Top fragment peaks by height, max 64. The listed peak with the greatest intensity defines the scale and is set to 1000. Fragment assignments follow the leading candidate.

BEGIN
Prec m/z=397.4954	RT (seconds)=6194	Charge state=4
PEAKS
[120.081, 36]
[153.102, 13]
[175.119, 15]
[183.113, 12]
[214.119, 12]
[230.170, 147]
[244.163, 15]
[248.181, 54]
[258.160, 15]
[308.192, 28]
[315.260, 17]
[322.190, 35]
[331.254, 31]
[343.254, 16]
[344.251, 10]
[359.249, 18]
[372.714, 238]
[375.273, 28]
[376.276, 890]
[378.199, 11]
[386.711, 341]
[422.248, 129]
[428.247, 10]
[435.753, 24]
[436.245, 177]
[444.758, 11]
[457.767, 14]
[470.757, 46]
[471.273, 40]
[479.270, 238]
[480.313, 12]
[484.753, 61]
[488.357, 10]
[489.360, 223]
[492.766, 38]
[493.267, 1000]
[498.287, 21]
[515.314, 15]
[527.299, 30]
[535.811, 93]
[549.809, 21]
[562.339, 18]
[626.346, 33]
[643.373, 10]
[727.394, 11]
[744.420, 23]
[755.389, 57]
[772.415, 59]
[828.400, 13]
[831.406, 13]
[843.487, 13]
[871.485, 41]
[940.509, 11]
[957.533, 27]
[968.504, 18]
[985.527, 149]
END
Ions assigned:
214.119: int VN
230.170: cleaved tag
258.160: b2^2+
322.190: b3^2+
359.249: y1-NH3
376.276: y1
378.199: b4-NH3^2+
386.711: b4^2+
436.245: b5^2+
484.753: b6-NH3^2+
489.360: y2
493.267: b6^2+
498.287: b2-NH3
515.314: b2
549.809: b7^2+
626.346: b3-NH3
643.373: b3
744.420: a4
755.389: b4-NH3
772.415: b4
843.487: a5
871.485: b5
957.533: a6
968.504: b6-NH3
985.527: b6
Top hit: [TMT6plex]-REQEVNILK[TMT6plex] (0.99)
Modifications: a TMT 6/10/11-plex tag on the N-terminus and a TMT 6/10/11-plex tag on K9
Calculated monoisotopic mass: 1585.9557 Da
Precursor mass error: -2.0 ppm
Intensity explained: 73%
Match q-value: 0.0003
Taxon: Homo sapiens
Order not fixed by the main ion series: R1-E2

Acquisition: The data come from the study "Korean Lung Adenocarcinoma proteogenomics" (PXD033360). The sample was obtained from Homo sapiens. Conditions of this sample: material: lung tissue; clinical group: never-smoker lung adenocarcinoma without EGFR or ALK alteration; extract: tryptic peptides, high-pH reversed-phase fraction, global proteome; fraction: 10. The digest was prepared with trypsin. The instrument was Q Exactive, and the fragmentation method was HCD.